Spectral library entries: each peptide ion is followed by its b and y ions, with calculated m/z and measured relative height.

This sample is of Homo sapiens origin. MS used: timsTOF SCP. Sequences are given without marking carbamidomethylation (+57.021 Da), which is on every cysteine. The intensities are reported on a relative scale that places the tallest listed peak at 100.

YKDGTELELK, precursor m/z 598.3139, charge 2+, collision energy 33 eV
[260.1969, 37] [y(2)], [292.1656, 57] [b(2)],
[389.2395, 73] [y(3)], [407.1925, 21] [b(3)],
[502.3235, 34] [y(4)], [631.3661, 26] [y(5)],
[694.3043, 49] [b(6)], [732.4138, 37] [y(6)],
[789.4352, 30] [y(7)], [807.3883, 28] [b(7)],
[904.4622, 100] [y(8)], [936.4309, 27] [b(8)],
[1032.5571, 21] [y(9)], [1049.5150, 34] [b(9)]

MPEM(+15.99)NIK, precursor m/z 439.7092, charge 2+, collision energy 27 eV
[358.1431, 37] [b(3)], [374.2398, 14] [y(3)],
[521.2752, 49] [y(4)], [619.2214, 54] [b(5)],
[650.3178, 85] [y(5)], [732.3055, 31] [b(6)],
[747.3705, 100] [y(6)]

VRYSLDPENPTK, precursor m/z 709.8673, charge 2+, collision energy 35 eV
[248.1605, 86] [y(2)], [345.2133, 83] [y(3)],
[419.2401, 46] [b(3)], [459.2562, 57] [y(4)],
[619.3562, 94] [b(5)], [685.3515, 100] [y(6)],
[734.3832, 93] [b(6)], [831.4359, 68] [b(7)],
[960.4785, 66] [b(8)], [1074.5215, 35] [b(9)]

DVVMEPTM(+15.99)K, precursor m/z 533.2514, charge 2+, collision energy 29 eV
[294.1482, 98] [y(2)], [314.1711, 100] [b(3)],
[445.2115, 54] [b(4)], [492.2487, 97] [y(4)],
[574.2542, 33] [b(5)], [621.2913, 70] [y(5)],
[752.3317, 78] [y(6)], [851.4001, 57] [y(7)]

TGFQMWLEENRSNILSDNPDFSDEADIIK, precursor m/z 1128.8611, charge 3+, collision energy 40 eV
[373.2809, 84] [y(3)], [434.2034, 37] [b(4)],
[559.3450, 44] [y(5)], [565.2439, 59] [b(5)],
[625.3010, 92] [y(11)(2+)], [682.3224, 85] [y(12)(2+)],
[688.3876, 51] [y(6)], [740.3379, 100] [b(12)(2+)],
[751.3232, 49] [b(6)], [783.3519, 95] [y(14)(2+)],
[797.3594, 89] [b(13)(2+)], [803.4146, 52] [y(7)],
[839.8940, 100] [y(15)(2+)], [853.9014, 74] [b(14)(2+)],
[864.4073, 40] [b(7)], [890.4465, 34] [y(8)],
[896.4360, 89] [y(16)(2+)], [910.4434, 82] [b(15)(2+)],
[1037.5150, 58] [y(9)], [1068.4944, 60] [b(18)(2+)],
[1075.0240, 62] [y(19)(2+)], [1174.5342, 51] [b(20)(2+)],
[1261.0881, 68] [y(22)(2+)], [1317.6301, 69] [y(23)(2+)],
[1363.6376, 54] [y(12)], [1410.6698, 89] [y(24)(2+)],
[1540.2192, 60] [y(26)(2+)]

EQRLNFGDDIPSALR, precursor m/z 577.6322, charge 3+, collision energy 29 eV
[272.1661, 75] [y(5)(2+)], [359.2401, 24] [y(3)],
[414.2096, 45] [b(3)], [446.2722, 35] [y(4)],
[527.2936, 49] [b(4)], [538.2438, 77] [b(9)(2+)],
[543.3250, 100] [y(5)], [594.7858, 41] [b(10)(2+)],
[641.3365, 33] [b(5)], [656.4090, 36] [y(6)],
[771.4359, 32] [y(7)], [788.4050, 33] [b(6)],
[886.4629, 23] [y(8)], [1075.4803, 34] [b(9)],
[1188.5643, 49] [b(10)]

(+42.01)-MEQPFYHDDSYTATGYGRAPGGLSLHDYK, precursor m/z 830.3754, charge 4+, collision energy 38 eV
[303.1009, 46] [b(2)], [381.6927, 81] [y(6)(2+)],
[425.2031, 43] [y(3)], [431.1595, 39] [b(3)],
[438.2347, 100] [y(7)(2+)], [675.2807, 50] [b(5)],
[762.3781, 27] [y(6)], [767.3940, 46] [y(14)(2+)],
[778.8035, 49] [b(12)(2+)], [795.9048, 76] [y(15)(2+)],
[846.4286, 81] [y(16)(2+)], [881.9472, 76] [y(17)(2+)],
[932.4710, 65] [y(18)(2+)], [932.4836, 49] [y(8)],
[1086.5579, 17] [y(10)]

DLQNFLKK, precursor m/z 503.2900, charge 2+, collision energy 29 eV
[229.1183, 86] [b(2)], [275.2078, 95] [y(2)],
[357.1768, 53] [b(3)], [388.2918, 62] [y(3)],
[471.2198, 28] [b(4)], [535.3602, 37] [y(4)],
[618.2882, 43] [b(5)], [649.4032, 100] [y(5)],
[777.4617, 45] [y(6)], [859.4672, 54] [b(7)]

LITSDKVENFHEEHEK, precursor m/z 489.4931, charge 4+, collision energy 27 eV
[276.1554, 31] [y(2)], [404.6828, 44] [y(6)(2+)],
[413.2143, 42] [y(3)], [530.2820, 38] [b(5)],
[535.2385, 36] [y(8)(2+)], [542.2569, 41] [y(4)],
[599.7598, 8] [y(9)(2+)], [649.2940, 41] [y(10)(2+)],
[658.3770, 26] [b(6)], [671.2995, 24] [y(5)],
[713.3415, 38] [y(11)(2+)], [770.8550, 52] [y(12)(2+)],
[771.8754, 25] [b(13)(2+)], [808.3584, 23] [y(6)],
[814.3710, 100] [y(13)(2+)], [864.8948, 53] [y(14)(2+)],
[921.4368, 21] [y(15)(2+)]

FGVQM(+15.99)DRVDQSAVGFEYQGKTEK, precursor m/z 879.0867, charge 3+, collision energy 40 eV
[491.7456, 82] [y(8)(2+)], [675.8090, 41] [b(12)(2+)],
[690.3781, 14] [y(6)], [694.2865, 51] [b(6)],
[725.3432, 61] [b(13)(2+)], [753.8539, 81] [b(14)(2+)],
[853.4414, 49] [y(7)], [982.4840, 51] [y(8)],
[1186.5739, 26] [y(10)], [1443.7114, 100] [y(13)]

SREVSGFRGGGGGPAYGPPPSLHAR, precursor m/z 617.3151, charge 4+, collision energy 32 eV
[437.7483, 100] [y(8)(2+)], [602.7945, 85] [b(13)(2+)],
[680.3839, 42] [y(6)], [777.4366, 62] [y(7)],
[796.8818, 84] [b(17)(2+)], [874.4894, 48] [y(8)],
[931.5108, 40] [y(9)]